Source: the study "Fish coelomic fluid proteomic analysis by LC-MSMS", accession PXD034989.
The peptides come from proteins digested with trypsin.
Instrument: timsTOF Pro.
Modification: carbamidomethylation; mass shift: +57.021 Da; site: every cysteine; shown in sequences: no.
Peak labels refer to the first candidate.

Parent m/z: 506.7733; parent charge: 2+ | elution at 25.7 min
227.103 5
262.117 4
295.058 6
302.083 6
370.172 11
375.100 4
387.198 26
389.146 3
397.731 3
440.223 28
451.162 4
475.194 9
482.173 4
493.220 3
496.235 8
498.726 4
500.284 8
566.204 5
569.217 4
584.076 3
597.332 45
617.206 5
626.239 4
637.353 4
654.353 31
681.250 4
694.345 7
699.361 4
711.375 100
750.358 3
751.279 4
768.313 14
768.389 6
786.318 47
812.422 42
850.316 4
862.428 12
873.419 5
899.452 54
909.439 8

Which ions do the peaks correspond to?
387.198: y3 +PDR | 500.284: y4 +L | 597.332: y5 +P | 654.353: y6 +G | 711.375: y7 +G | 812.422: y8 +T | 899.452: y9 +S | 370.172: y3-NH3 | 694.345: y7-NH3

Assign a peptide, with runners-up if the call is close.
{"LSTGGPLPDR": "99%"}

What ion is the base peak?
The peak at m/z 711.375 comes from y7, that is, the last 7 residues (GGPLPDR), charge 1+.

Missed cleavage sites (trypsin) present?
Count: 0.